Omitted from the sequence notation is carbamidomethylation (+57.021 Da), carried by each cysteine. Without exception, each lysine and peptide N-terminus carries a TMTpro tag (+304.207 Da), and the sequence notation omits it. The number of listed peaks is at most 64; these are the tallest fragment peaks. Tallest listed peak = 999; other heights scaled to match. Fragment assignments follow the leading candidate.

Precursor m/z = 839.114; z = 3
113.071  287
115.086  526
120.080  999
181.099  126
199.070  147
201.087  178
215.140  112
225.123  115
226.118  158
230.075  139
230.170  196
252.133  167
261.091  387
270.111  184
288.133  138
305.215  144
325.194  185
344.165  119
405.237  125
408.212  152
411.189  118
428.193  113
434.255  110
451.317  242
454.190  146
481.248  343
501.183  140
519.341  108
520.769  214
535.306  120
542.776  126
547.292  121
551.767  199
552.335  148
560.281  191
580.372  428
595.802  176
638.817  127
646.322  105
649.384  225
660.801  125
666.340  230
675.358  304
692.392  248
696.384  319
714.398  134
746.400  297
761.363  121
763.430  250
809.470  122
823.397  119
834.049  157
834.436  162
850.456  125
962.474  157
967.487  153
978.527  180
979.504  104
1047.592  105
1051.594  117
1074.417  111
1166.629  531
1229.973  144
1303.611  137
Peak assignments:
451.317  y1
967.487  y5
675.358  y9(2+)
696.384  b3
809.470  b4
1051.594  b6
1166.629  b7
305.215  cleaved tag
Sequence: LYDLELDPTALEEEEK (high)
Chemical formula: C100[13C]14H181N19[15N]4O39
Matched intensity: 15%
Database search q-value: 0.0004
Protein match: Transmembrane channel-like protein 6 (TMC6, Q7Z403)
Residues: 130-145
Organism: Homo sapiens
Precursor neutral mass: 2514.320 Da

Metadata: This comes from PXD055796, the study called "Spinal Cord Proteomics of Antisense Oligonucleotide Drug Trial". The origin of the sample is Homo sapiens. Sample details: run type: fraction series; material: spinal cord tissue; extract: high-pH reversed-phase peptide fraction; fraction: 54. Digest: trypsin. MS/MS on Orbitrap Astral, fragmentation by HCD.